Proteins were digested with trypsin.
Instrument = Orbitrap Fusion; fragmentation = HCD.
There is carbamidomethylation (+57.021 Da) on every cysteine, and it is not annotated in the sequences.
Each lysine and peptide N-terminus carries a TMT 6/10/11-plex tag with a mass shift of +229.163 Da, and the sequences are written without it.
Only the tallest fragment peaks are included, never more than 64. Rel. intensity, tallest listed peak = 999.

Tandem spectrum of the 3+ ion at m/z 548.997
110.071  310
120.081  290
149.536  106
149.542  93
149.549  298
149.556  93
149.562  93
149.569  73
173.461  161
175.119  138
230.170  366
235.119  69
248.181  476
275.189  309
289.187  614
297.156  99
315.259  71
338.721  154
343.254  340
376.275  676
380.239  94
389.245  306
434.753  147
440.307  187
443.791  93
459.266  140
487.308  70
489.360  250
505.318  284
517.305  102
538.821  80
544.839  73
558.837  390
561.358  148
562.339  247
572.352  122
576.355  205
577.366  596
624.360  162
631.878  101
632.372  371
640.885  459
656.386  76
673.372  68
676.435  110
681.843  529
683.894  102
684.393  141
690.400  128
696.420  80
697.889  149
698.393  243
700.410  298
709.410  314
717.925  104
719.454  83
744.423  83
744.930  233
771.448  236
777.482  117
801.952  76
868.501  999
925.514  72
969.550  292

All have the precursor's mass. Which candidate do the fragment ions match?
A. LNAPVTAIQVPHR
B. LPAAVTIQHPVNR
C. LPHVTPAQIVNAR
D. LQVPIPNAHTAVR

(C)

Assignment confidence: 99%
Interpreted peaks: 175.119 (y1 +R), 459.266 (y4 +VNA), 572.352 (y5 +I), 700.410 (y6 +Q), 771.448 (y7 +A), 868.501 (y8 +P), 434.753 (y8(2+)), 969.550 (y9 +T), 343.254 (b1 +L), 440.307 (b2 +P), 577.366 (b3 +H), 289.187 (b3(2+)), 676.435 (b4 +V), 338.721 (b4(2+)), 777.482 (b5 +T), 389.245 (b5(2+)), 380.239 (b5-18(2+)), 315.259 (a1), 297.156 (int PAQ), 110.071 (imm(H)), 230.170 (tag ion)